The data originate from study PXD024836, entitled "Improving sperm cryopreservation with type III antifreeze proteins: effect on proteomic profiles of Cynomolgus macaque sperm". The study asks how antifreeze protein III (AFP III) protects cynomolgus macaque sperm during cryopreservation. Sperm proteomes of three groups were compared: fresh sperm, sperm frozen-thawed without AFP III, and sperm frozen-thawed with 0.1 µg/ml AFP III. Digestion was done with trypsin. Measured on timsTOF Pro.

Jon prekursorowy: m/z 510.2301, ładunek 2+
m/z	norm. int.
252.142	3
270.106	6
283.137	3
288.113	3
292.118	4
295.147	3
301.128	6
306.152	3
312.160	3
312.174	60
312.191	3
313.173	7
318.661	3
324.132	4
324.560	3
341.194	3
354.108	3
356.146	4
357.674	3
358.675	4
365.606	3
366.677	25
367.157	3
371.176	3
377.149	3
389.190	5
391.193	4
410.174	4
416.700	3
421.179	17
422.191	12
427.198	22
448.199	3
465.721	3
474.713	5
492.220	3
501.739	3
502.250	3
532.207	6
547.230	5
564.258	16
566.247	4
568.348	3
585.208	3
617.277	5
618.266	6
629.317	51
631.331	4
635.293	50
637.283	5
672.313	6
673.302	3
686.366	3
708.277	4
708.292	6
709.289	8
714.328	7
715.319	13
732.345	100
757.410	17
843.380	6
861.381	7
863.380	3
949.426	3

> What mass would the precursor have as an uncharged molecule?
1018.446 Da = 2 × (m/z − 1.00728).

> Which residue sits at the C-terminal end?
R = arginine.

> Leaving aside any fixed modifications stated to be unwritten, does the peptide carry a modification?
No reportable modification.

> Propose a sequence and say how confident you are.
ASEPAHDHR (firm)

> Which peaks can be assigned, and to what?
270.106 = b3-H2O; 288.113 = b3; 295.147 = y2-NH3; 306.152 = int. PAH; 312.174 = y2; 357.674 = y6-H2O^2+; 366.677 = y6^2+; 367.157 = b4-H2O; 410.174 = y3-NH3; 421.179 = int. PAHD; 422.191 = y7-H2O^2+; 427.198 = y3; 474.713 = y8^2+; 547.230 = y4-NH3; 564.258 = y4; 617.277 = y5-H2O; 618.266 = y5-NH3; 635.293 = y5; 708.292 = b7; 714.328 = y6-H2O; 715.319 = y6-NH3; 732.345 = y6; 843.380 = y7-H2O; 861.381 = y7